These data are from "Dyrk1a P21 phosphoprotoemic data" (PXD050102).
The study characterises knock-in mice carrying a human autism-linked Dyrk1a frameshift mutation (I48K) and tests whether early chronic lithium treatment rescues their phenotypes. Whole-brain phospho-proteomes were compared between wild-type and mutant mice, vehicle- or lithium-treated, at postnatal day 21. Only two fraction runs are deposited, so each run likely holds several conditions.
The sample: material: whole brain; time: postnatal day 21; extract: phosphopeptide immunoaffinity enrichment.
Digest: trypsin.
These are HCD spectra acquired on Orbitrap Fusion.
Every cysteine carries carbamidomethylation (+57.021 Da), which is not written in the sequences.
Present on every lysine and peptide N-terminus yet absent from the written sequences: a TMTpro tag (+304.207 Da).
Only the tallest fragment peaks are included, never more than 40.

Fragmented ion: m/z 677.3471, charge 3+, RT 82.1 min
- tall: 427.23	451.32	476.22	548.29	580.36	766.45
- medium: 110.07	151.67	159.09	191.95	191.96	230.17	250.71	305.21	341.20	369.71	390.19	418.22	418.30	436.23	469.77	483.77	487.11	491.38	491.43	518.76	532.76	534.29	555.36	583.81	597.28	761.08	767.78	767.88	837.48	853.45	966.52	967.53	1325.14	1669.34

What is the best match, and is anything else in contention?
LHGS[+79.9663]GDLEAWEK
Confidence in the match: almost certain
Other possibilities: nothing close

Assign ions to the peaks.
451.32: y1; 580.36: y2; 766.45: y3; 837.48: y4; 966.52: y5; 418.30: b1; 555.36: b2; 390.19: b4^2+; 476.22: b6^2+; 532.76: b7^2+; 597.28: b8^2+; 341.20: b4-H3PO4^2+; 369.71: b5-H3PO4^2+; 853.45: b6-H3PO4; 427.23: b6-H3PO4^2+; 548.29: b8-H3PO4^2+; 583.81: b9-H3PO4^2+; 110.07: immonium H; 159.09: immonium W; 305.21: intact tag; 967.53: y5 isotope

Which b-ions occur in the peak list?
b1, b2, b4, b6, b7 and b8.

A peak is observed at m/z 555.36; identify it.
That peak, m/z 555.36, is b2: the first 2 residues (LH), charge 1+.